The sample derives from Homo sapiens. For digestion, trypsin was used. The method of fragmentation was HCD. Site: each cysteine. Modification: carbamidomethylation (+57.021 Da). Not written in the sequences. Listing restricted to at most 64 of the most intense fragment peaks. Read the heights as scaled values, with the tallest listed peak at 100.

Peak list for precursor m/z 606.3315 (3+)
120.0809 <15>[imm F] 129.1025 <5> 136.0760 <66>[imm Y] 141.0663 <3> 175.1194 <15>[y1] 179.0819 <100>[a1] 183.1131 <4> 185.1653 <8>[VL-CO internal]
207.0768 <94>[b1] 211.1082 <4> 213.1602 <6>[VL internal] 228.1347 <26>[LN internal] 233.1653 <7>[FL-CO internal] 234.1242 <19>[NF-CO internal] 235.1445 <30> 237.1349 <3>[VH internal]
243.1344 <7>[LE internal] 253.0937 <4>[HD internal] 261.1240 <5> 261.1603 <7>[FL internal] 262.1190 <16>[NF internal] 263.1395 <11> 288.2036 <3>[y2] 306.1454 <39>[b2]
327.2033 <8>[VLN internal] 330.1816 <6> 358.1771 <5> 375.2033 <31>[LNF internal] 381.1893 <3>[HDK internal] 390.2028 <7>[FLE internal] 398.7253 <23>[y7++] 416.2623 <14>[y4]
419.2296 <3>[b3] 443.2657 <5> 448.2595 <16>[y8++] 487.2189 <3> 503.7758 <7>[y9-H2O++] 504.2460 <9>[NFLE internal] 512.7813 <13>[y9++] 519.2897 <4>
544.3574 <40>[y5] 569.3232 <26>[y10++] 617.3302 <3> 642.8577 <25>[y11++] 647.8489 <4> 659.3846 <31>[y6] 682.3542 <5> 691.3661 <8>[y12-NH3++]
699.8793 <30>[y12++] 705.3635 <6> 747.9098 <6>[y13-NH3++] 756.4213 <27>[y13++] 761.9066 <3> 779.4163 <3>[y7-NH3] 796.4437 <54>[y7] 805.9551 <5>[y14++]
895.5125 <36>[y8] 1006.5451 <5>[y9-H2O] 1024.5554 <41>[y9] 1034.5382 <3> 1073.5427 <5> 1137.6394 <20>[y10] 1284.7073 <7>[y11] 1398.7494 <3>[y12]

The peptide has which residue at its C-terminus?
R, arginine.

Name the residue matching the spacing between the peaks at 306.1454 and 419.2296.
The difference is 113.0842, which corresponds to leucine or isoleucine (L/I), residue mass 113.0841.

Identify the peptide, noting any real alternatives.
(carb)-YVLNFLEVHDKGALR - 0.99

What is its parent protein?
Schlafen family member 5 (SLFN5, Q08AF3), residues 276 to 290.

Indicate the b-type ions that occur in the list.
b1, b2 and b3.

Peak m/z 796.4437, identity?
The identity of the m/z 796.4437 peak is y7: the last 7 residues (HDKGALR), charge 1+.

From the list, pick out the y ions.
y1, y2, y4, y5, y6, y7, y8, y9, y10, y11, y12, y13 and y14.